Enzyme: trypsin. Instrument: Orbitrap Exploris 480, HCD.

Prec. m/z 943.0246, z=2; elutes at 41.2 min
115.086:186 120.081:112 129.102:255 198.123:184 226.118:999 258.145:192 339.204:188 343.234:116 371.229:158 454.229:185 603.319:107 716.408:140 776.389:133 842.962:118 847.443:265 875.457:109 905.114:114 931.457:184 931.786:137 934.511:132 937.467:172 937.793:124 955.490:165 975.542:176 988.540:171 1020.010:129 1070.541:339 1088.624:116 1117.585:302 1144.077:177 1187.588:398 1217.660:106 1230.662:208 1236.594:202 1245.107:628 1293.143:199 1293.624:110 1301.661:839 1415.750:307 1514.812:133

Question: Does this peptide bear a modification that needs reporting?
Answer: No.

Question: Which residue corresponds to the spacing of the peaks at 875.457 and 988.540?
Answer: The gap equals 113.083 and corresponds to leucine or isoleucine (L/I), which has a residue mass of 113.084.

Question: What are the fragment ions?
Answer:
- 776.389: y6
- 875.457: y7
- 988.540: y8
- 1117.585: y9
- 1230.662: y10
- 1415.750: y12
- 1514.812: y13
- 842.962: y15++
- 258.145: b3
- 371.229: b4
- 129.102: y1-H2O
- 343.234: a4
- 934.511: p-NH3++

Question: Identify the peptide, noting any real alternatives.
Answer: SLGLVNAIELVENRETK (secure)

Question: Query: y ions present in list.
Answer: y6, y7, y8, y9, y10, y12, y13 and y15.

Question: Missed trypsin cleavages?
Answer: 1 left uncut: after R14.